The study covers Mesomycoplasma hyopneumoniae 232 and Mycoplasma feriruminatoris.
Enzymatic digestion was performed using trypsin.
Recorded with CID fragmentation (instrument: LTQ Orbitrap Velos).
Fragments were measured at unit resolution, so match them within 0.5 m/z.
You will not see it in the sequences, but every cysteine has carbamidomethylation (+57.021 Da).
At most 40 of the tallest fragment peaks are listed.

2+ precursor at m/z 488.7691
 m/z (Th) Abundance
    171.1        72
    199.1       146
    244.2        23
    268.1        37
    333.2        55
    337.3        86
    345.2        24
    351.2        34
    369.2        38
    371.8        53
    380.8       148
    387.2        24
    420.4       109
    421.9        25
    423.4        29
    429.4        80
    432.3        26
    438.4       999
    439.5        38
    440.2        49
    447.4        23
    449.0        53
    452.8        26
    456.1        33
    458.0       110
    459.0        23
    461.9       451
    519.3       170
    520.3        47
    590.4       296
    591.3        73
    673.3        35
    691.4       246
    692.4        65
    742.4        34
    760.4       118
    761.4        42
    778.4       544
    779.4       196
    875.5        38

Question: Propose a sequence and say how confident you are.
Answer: TPSTASVSVK, high, 99%

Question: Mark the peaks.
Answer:
- 438.4: y_9++
- 778.4: y_8
- 590.4: y_6
- 691.4: y_7
- 779.4: y_8 iso1
- 519.3: y_5
- 380.8: y_8-H2O++
- 199.1: b_2
- 760.4: y_8-H2O
- 337.3: y_7-H2O++
- 429.4: y_9-H2O++
- 591.3: y_6 iso1
- 171.1: a_2
- 692.4: y_7 iso1
- 333.2: y_3
- 440.2: b_5-H2O
- 520.3: y_5 iso1
- 369.2: b_4-H2O
- 875.5: y_9
- 268.1: b_3-H2O
- 673.3: y_7-H2O
- 432.3: y_4
- 387.2: b_4

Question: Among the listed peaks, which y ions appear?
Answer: y3, y4, y5, y6, y7, y8 and y9.

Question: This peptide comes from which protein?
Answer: DUF1410 domain-containing protein (mhp447, Q600K8, Mesomycoplasma hyopneumoniae), residues 173 to 182.

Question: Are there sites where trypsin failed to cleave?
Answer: The peptide contains none.